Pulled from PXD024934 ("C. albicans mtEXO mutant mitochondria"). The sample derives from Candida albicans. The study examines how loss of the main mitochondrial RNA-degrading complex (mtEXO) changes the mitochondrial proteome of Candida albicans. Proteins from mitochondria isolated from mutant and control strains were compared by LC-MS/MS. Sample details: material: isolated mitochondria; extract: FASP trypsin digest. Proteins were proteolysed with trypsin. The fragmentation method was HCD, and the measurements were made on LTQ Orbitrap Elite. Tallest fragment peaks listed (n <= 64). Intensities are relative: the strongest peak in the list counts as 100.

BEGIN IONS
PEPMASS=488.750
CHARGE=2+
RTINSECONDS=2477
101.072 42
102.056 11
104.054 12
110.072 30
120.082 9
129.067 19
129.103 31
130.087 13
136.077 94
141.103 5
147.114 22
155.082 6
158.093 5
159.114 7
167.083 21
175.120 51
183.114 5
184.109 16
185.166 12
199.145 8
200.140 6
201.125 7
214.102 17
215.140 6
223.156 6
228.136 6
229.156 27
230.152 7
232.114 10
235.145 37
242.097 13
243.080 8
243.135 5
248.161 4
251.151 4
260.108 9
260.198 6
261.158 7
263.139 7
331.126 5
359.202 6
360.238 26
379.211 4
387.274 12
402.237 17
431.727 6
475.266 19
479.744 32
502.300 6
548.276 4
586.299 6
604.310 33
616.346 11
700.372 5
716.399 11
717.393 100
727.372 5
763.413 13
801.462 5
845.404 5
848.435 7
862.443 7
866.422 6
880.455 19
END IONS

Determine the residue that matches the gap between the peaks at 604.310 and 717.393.
The observed gap, 113.083, agrees with the residue mass of leucine or isoleucine (L/I), 113.084.

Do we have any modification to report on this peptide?
No, there is none to report.

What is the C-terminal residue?
That is arginine (R).

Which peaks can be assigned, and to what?
175.120 y1+ +R, 360.238 y3+ +GK, 475.266 y4+ +D, 604.310 y5+ +E, 717.393 y6+ +L, 359.202 y6++, 848.435 y7+ +M, 260.108 b2+ +QM, 158.093 y1-NH3+, 586.299 y5-H2O+, 700.372 y6-NH3+, 242.097 b2-H2O+, 243.080 b2-NH3+, 101.072 a1+, 232.114 a2+, 479.744 parent-H2O++, 102.056 immonium E, 104.054 immonium M

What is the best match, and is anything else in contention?
1) QMLEDGKR (confidence 0.99)

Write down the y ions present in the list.
y1, y3, y4, y5, y6 and y7.

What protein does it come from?
Obg-like ATPase 1 (YBN5, A0A1D8PDE8), residues 195 to 202.

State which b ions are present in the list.
b2.

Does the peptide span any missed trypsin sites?
missed=1; after K7.